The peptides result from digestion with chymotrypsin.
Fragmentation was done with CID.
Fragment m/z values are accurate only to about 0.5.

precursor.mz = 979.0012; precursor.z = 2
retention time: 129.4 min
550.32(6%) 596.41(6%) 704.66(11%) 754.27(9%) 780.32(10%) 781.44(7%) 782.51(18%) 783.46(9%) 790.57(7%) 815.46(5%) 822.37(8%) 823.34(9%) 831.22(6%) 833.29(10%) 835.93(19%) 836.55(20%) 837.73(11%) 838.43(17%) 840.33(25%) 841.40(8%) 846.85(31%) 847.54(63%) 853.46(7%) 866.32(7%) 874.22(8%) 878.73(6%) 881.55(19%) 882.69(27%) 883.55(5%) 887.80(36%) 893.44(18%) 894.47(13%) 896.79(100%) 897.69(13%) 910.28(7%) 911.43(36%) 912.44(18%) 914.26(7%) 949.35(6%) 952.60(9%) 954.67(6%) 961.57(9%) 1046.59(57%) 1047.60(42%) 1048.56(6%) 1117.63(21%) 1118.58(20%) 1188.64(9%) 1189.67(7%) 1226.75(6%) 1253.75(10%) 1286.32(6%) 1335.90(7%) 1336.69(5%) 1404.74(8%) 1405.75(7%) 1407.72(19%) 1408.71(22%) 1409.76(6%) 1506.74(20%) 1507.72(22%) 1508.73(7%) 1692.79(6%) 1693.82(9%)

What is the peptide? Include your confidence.
YFEISEAAPKGTIVGEVF (0.99)

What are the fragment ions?
1046.59 = y10, 1047.60 = y10 13C, 911.43 = b8, 846.85 = b16²⁺, 840.33 = b7, 1507.72 = b14 13C, 1117.63 = y11, 1506.74 = b14, 1407.72 = b13, 893.44 = b8-H2O, 782.51 = b15²⁺, 912.44 = b8 13C, 894.47 = b8-H2O 13C, 704.66 = b13²⁺, 1188.64 = y12, 823.34 = b7-NH3, 841.40 = b7 13C, 1404.74 = y14, 822.37 = b7-H2O, 1189.67 = y12 13C, 1405.75 = y14 13C, 1692.79 = b16, 550.32 = y5

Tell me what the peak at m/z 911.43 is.
Identity of m/z 911.43: b8 - the first 8 residues (YFEISEAA), charge 1+.

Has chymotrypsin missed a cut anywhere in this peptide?
2 (after Y1 and F2).

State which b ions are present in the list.
b7, b8, b13, b14, b15 and b16.